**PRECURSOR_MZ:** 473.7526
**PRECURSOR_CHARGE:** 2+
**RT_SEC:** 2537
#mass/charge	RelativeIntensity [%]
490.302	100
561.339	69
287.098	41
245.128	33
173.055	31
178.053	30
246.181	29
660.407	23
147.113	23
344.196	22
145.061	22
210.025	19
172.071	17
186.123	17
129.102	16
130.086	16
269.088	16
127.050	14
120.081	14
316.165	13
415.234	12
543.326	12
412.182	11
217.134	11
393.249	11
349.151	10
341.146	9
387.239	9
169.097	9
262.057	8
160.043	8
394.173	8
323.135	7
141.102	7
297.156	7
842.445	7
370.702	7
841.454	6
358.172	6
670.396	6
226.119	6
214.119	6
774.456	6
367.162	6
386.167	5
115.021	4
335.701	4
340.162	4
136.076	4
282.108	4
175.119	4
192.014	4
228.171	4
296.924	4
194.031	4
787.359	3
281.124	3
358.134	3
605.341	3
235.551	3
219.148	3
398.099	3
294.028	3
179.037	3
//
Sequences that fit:
#1 DGNVAPFVK	0.99
Modifications: none; Molecular formula: C43H67N11O13; Matched intensity: 70%; Bond coverage: 7 of 8; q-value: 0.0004; Precursor neutral mass: 945.491 Da; Residues whose order the peaks leave open: D1-G2
Explained peaks: 120.081 Imm-F | 129.102 y1-H2O | 130.086 y1-NH3 | 141.102 AP-CO internal | 145.061 a2 | 147.113 y1 | 169.097 AP internal | 172.071 GN internal | 173.055 b2 | 186.123 NV-CO internal | 214.119 NV internal | 217.134 PF-CO internal | 228.171 y2-H2O | 245.128 PF internal | 246.181 y2 | 269.088 b3-H2O | 287.098 b3 | 316.165 APF internal | 344.196 PFV internal | 358.172 a4 | 386.167 b4 | 393.249 y3 | 415.234 VAPF internal | 490.302 y4 | 561.339 y5 | 660.407 y6 | 774.456 y7

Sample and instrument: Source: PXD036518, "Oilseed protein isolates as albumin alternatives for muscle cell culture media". Alkaline extraction (pH 12.5), acid precipitation (pH 4.5), resolubilization at pH 7.2, 3 kDa ultrafiltration; DTT/IAA, S-trap trypsin digestion; nanoLC C18 100-min gradient, Orbitrap Exploris 480 DDA. Experimental condition: organism: Glycine max; material: soybean protein isolate; extract: alkaline extraction, acid precipitation, soluble at pH 7.2, ultrafiltration 3 kDa. Protein digestion was performed with trypsin. Fragmentation was carried out by HCD, with Orbitrap Exploris 480 as the instrument.